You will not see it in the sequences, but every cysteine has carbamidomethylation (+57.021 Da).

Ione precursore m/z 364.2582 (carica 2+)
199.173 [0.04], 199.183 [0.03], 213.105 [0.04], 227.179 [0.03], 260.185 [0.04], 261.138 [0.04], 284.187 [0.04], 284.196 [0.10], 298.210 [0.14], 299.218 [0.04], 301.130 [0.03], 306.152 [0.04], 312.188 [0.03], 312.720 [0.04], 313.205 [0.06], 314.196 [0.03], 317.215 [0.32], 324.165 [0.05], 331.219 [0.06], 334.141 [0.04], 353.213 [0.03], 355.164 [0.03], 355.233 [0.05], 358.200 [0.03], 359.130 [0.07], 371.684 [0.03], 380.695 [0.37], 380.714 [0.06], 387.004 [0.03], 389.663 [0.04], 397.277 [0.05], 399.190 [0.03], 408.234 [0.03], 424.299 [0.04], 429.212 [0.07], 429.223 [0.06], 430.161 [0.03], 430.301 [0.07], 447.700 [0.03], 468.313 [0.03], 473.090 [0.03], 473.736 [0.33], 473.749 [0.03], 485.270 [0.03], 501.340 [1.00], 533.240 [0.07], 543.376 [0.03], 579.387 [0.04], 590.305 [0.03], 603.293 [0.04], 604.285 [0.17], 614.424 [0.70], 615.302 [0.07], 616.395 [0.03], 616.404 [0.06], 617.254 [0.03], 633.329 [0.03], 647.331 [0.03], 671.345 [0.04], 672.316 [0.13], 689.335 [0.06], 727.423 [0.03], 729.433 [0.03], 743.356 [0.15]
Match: LLALVAK
Estimated confidence: 75%
Other possibilities: nothing close
Measured neutral mass: 726.502 Da
Annotation: 199.18 -> a2, 227.18 -> b2, 284.20 -> internal ALV, 298.21 -> b3, 317.22 -> y3, 355.23 -> internal ALVA, 430.30 -> y4, 501.34 -> y5, 614.42 -> y6

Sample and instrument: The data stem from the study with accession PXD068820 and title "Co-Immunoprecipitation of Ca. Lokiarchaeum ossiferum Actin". The sample is from Candidatus Lokiarchaeum ossiferum. The sample: material: formaldehyde-crosslinked cell lysate; treatment: IgG beads (control); extract: immunoprecipitation, on-bead digest. The proteins underwent trypsin digestion. Run on timsTOF HT.